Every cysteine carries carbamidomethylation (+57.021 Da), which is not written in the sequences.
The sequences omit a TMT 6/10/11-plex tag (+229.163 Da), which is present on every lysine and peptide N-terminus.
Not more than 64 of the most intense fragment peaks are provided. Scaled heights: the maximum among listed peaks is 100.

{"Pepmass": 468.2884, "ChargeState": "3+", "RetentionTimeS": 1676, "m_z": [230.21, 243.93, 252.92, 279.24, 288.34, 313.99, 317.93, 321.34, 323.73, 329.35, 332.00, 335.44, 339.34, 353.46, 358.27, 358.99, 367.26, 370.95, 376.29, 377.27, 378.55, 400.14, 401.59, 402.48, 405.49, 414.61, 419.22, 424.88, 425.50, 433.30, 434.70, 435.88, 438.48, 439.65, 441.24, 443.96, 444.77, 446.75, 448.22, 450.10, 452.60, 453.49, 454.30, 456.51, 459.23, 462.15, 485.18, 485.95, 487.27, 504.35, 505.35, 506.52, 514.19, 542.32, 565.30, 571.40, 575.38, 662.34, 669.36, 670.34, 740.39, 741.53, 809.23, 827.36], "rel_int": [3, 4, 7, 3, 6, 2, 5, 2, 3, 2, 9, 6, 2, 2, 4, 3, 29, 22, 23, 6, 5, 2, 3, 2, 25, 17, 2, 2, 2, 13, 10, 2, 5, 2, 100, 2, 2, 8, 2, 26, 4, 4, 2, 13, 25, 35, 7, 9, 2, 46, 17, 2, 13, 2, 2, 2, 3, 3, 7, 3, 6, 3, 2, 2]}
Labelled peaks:
332.00: y4^2
367.26: b1
370.95: b4^2
376.29: y1
377.27: y1 isotope
405.49: b5-H2O^2 or y5^2
414.61: b5^2
514.19: b7^2
575.38: b3-H2O
740.39: b4
741.53: b4 isotope
827.36: b5
Potential peptides:
#1 HLLM(ox)SISK - 70%

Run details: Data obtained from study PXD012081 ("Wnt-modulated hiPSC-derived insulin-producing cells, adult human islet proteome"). Sample from Homo sapiens. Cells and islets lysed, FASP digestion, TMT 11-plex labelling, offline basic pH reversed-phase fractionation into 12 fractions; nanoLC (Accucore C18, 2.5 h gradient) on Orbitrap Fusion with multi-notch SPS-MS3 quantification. The sample: run type: fraction series; material: hiPSC-derived pancreatic endocrine cells and adult pancreatic islets (mixed in TMT pool); extract: basic pH reversed-phase peptide fraction. The proteins were cleaved with trypsin. MS instrument: Orbitrap Fusion | fragmentation: CID. MS2 resolution: low (0.5 m/z tolerance).